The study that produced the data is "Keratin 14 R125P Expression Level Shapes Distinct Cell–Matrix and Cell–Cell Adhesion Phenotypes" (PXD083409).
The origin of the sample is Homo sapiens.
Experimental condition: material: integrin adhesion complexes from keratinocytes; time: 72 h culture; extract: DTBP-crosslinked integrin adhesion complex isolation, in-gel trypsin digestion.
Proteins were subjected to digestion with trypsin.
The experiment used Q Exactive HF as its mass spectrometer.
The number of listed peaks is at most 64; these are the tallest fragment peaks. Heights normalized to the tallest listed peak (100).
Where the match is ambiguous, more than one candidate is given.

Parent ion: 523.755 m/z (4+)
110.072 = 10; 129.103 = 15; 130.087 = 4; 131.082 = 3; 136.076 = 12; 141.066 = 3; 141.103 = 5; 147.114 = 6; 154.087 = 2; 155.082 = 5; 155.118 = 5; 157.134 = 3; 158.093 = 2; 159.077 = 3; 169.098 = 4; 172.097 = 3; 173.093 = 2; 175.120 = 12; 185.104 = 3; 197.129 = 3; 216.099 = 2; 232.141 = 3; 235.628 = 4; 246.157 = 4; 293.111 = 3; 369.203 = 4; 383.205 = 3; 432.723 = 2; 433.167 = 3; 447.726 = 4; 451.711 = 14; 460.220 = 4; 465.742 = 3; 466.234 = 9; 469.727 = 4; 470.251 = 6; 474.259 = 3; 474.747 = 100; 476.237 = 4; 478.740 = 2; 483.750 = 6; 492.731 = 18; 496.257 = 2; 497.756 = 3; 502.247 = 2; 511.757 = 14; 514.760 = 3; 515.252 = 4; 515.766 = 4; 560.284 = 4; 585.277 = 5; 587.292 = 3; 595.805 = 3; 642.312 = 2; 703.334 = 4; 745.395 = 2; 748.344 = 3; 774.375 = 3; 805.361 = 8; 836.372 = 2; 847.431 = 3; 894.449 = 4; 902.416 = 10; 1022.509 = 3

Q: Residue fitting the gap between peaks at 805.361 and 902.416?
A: Peak-to-peak difference 97.055; matches proline (P), residue mass 97.053.

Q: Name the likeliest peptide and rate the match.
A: ASALRHEEQPAPGYDTHGR - 0.99

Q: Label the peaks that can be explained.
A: {"b9++": 511.757, "y8++": 451.711, "y1+": 175.120, "immonium Y": 136.076, "immonium H": 110.072, "y8+": 902.416, "y7+": 805.361, "y4+": 470.251, "y5+": 585.277, "b8++": 447.726, "y4++": 235.628, "y3+": 369.203, "b8+": 894.449, "b10++": 560.284, "b7++": 383.205, "y2+": 232.141, "b9+": 1022.509, "b2-H2O+": 141.066, "b11++": 595.805, "y6+": 748.344, "y3++": 185.104, "b2+": 159.077, "b11-NH3++": 587.292, "a2+": 131.082, "y1-NH3+": 158.093}

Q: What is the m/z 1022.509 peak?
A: m/z 1022.509 is b9+: the first 9 residues (ASALRHEEQ), charge 1+.